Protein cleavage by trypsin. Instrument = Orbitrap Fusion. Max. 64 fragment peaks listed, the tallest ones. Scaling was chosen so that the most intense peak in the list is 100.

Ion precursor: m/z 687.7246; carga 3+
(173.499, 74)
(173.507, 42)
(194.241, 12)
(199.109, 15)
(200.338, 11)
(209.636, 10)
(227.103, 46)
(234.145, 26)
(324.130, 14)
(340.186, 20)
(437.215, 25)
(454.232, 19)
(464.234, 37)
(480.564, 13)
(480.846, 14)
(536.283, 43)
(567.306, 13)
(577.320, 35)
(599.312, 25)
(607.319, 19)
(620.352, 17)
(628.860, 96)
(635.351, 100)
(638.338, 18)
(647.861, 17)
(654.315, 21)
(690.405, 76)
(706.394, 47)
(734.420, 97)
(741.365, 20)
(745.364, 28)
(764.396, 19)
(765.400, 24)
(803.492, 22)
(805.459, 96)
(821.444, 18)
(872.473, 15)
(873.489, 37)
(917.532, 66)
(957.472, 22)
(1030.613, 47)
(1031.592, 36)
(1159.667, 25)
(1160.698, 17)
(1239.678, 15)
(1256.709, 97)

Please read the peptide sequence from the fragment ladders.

For precursor m/z 687.7246 and charge 3+: neutral mass 2060.152 Da.

y-ion ladder, read starting at the C-terminus, from H2O plus a proton (19.018):
y2 234.145: +215.127 = possibly K + S
y4 464.234: +230.089 = possibly E + T, or M + V
y5 577.320: +113.086 = L/I
y6 690.405: +113.085 = L/I
y7 803.492: +113.087 = L/I
y8 917.532: +114.040 = N
y9 1030.613: +113.081 = L/I
y10 1159.667: +129.054 = E
y11 1256.709: +97.042 = P
Remainder from the last y ion to MH+: 804.45 = a gap, not read here

The b series goes from the N-terminus, and its starting value is a proton (1.007):
b 324.130: +323.123 = possibly H + W
b 437.215: +113.085 = L/I
b 536.283: +99.068 = V
b 635.351: +99.068 = V
b 734.420: +99.069 = V
b 805.459: +71.039 = A

That gives [323.123 Da]LVVVAPELNLLL[230.089 Da][215.127 Da]; these steps do not settle the rest. L stands for leucine or isoleucine, which have the same mass.

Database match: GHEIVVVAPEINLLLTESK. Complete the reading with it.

323.123 = GHE (calculated 323.123)
230.089 = TE (calculated 230.090)
215.127 = SK (calculated 215.127)
Whole peptide: calculated 2060.152 Da, measured 2060.152.

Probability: 99%
Peak identities: 234.145 y2, 464.234 y4, 577.320 y5, 690.405 y6, 803.492 y7, 917.532 y8, 1030.613 y9, 1159.667 y10, 1256.709 y11, 628.860 y11++, 324.130 b3, 437.215 b4, 536.283 b5, 635.351 b6, 734.420 b7, 805.459 b8, 1239.678 y11-NH3, 199.109 internal PE-CO, 227.103 internal PE, 340.186 internal PEI, 454.232 internal PEIN